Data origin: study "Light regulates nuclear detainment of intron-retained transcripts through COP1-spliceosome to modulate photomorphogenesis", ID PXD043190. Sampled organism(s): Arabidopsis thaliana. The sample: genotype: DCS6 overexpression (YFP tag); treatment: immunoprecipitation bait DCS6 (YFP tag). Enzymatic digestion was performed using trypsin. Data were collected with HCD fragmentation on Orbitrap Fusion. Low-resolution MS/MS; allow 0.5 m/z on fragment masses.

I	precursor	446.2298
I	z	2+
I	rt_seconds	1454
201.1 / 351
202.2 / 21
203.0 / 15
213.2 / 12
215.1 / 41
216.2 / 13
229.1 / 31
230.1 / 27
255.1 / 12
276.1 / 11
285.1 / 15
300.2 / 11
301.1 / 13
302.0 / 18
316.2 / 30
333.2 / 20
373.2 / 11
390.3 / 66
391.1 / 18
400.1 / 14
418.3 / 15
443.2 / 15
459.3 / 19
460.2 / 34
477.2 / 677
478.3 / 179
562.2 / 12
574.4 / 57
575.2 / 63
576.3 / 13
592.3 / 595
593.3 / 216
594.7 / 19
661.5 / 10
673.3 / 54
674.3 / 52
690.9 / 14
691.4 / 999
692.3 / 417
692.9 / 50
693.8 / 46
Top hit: SIVDSGSAR
Assignment confidence: almost certain, 99%
Mods: none; Calculated mass: 890.4458 Da; Precursor error: -0.8 ppm; Backbone bonds with an ion: 5 of 8; Neutral mass: 890.445 Da; Peptide ends: one end was not made by the enzyme
Matched peaks: 333.2: y3, 390.3: y4, 477.2: y5, 592.3: y6, 691.4: y7, 201.1: b2, 229.1: y2-NH3, 316.2: y3-NH3, 460.2: y5-NH3, 574.4: y6-H2O, 575.2: y6-NH3, 673.3: y7-H2O, 391.1: y4 isotope, 478.3: y5 isotope, 576.3: y6-NH3 isotope, 593.3: y6 isotope, 692.3: y7 isotope